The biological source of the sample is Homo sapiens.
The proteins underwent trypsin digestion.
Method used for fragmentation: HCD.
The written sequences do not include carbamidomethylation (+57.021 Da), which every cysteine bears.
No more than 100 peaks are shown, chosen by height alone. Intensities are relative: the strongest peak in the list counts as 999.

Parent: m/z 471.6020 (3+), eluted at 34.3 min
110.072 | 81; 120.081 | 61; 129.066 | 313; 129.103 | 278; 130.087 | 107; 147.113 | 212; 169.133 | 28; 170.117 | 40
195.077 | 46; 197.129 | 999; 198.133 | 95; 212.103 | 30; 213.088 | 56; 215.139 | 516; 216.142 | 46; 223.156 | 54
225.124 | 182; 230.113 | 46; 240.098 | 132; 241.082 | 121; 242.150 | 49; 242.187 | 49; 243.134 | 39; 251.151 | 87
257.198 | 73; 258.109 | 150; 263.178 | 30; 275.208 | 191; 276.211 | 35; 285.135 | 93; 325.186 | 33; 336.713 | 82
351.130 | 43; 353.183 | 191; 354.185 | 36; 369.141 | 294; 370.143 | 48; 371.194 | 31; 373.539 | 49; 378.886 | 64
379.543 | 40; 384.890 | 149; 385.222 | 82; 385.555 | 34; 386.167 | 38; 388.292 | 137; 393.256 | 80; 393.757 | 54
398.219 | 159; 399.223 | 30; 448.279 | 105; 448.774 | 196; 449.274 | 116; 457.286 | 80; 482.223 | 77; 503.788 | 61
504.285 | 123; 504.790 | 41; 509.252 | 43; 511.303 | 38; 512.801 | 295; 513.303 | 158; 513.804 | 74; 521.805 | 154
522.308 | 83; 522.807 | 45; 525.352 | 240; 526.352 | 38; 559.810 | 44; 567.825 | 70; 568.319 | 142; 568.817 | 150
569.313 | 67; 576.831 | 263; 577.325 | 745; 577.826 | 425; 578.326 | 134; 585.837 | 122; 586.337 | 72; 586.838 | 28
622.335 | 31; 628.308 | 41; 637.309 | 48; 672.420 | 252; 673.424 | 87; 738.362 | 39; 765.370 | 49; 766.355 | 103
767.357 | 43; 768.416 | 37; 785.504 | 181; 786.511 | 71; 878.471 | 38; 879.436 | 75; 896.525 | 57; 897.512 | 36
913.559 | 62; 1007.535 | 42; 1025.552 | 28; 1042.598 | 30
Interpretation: EIQEQLFHIKK
Chance of being right: 99%
Next best: -
Explained intensity: 65%; Bonds covered: 9 of 10; Protein: Protein associated with UVRAG as autophagy enhancer (RUBCNL, Q9H714); Observed mass: 1411.784 Da; Stretches of unproven order: E1-I2
Fragment matches:
y9-17(2+) 577.325
a2 215.139
y9-17(2+) 13C 577.826
y8-18(2+) 512.801
y1-18 129.103
y9-18(2+) 576.831
y5 672.420
y4 525.352
y1 147.113
y7-17(2+) 448.774
y2 275.208
b3-18 353.183
b2-18 225.124
y6 785.504
internal LFH 398.219
y8-18(2+) 13C 513.303
y8(2+) 521.805
internal QE 258.109
y3 388.292
y9-17(2+) 13C2 578.326
internal QE-18 240.098
y9(2+) 585.837
y7-17(2+) 13C 449.274
y1-17 130.087
internal FH 285.135
internal HI 251.151
y5 13C 673.424
y8(2+) 13C 522.308
y5(2+) 336.713
imm H 110.072
y6(2+) 393.256
y7(2+) 457.286
b4-18 482.223
y8-18(2+) 13C2 513.804
y2-18 257.198
y9(2+) 13C 586.337
y6 13C 786.511
y7 913.559
imm F 120.081
y6(2+) 13C 393.757
internal HI-28 223.156
internal IK 242.187
internal IQ 242.150
a2 13C 216.142
internal QE-28 230.113
y8(2+) 13C2 522.807
b2 243.134
y4 13C 526.352
internal QEQ 386.167
internal LFHI 511.303
b3-18 13C 354.185
y2 13C 276.211
b3 371.194
y8 1042.598
internal LFH 13C 399.223
y4(2+) 263.178
y9(2+) 13C2 586.838